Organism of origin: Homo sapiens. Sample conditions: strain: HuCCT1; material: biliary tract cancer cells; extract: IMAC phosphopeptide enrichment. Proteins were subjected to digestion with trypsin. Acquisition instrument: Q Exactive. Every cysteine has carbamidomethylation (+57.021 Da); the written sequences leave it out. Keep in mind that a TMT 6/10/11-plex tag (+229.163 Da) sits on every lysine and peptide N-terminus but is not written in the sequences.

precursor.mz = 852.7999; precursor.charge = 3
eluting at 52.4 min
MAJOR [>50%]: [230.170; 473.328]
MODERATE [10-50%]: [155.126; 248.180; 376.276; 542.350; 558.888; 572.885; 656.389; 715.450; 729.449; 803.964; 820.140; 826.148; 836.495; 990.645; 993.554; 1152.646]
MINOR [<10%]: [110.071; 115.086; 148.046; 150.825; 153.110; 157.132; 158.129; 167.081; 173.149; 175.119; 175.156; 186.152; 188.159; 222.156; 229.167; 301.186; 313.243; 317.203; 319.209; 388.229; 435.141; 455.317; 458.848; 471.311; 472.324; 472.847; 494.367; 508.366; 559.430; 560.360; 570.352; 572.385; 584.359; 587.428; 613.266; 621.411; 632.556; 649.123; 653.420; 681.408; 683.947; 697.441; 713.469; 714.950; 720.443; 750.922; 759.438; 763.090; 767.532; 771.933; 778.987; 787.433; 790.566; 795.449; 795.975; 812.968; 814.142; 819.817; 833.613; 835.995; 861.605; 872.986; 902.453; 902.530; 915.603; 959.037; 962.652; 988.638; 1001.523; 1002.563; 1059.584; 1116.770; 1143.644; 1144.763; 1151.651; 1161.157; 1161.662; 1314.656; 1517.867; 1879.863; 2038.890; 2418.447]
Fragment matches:
y1 +K 376.276
y2 +P 473.328
b1 +K 587.428
b2^2 +K 472.847
b3^2 +A 508.366
b4 +E 1144.763
b4^2 572.885
b5^2 +P 621.411
b7^2 +SE 729.449
b8^2 +V 778.987
b9^2 +D 836.495
b11^2 +MN 959.037
y2-18 455.317
y3-98 542.350
y4-98 656.389
y5-98 787.433
y6-98 902.453
y7-98 1001.523
y10-98 1314.656
b7-18^2 720.443
b12-98^2 993.554
a1 559.430
a4 1116.770
prec-98^3 820.140
cleaved tag 230.170
Peptide matches: {"KKAEPSEVDMNS[+79.9663]PK": 0.99}
Theoretical neutral mass: 2555.3842 Da
Precursor error: -2.5 ppm
Share of listed intensity explained: 52%
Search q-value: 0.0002
Taxon: Homo sapiens